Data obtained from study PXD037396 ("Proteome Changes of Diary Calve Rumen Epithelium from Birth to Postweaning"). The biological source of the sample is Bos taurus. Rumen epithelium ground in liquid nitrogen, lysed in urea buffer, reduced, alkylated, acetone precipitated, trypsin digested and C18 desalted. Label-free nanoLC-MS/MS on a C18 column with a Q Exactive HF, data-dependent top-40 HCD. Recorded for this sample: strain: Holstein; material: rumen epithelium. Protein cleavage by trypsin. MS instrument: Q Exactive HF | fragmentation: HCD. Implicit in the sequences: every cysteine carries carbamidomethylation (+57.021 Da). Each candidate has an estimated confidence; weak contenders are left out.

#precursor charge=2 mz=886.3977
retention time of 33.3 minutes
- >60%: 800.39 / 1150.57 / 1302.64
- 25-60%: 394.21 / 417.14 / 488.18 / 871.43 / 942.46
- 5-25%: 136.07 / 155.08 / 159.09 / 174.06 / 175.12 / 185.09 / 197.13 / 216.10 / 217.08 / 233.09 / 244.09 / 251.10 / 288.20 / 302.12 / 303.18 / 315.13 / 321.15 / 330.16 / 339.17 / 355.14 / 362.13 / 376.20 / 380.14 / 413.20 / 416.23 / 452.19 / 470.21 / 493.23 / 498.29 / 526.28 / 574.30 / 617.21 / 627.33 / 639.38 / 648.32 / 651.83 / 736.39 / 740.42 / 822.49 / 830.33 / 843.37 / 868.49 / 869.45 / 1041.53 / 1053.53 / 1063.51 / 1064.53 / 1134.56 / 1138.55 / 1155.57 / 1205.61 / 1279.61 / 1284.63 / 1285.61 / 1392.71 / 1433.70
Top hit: [Acetyl]-MQDAENVAAPEAAEQR - near certain
Molecular formula: C71H114N22O29S | Error: -1.9 ppm | Explained intensity: 34% | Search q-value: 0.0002 | Source protein: Eukaryotic translation initiation factor 3 subunit B (EIF3B, A7MB16) | Protein positions: 1-16 | Protein's organism: Bos taurus
Peak assignments:
175.12  y1
303.18  y2
574.30  y5
800.39  y7
871.43  y8
942.46  y9
1041.53  y10
1155.57  y11
174.06  b1
302.12  b2
417.14  b3
488.18  b4
830.33  b7
1138.55  y11-NH3
315.13  int(QDA)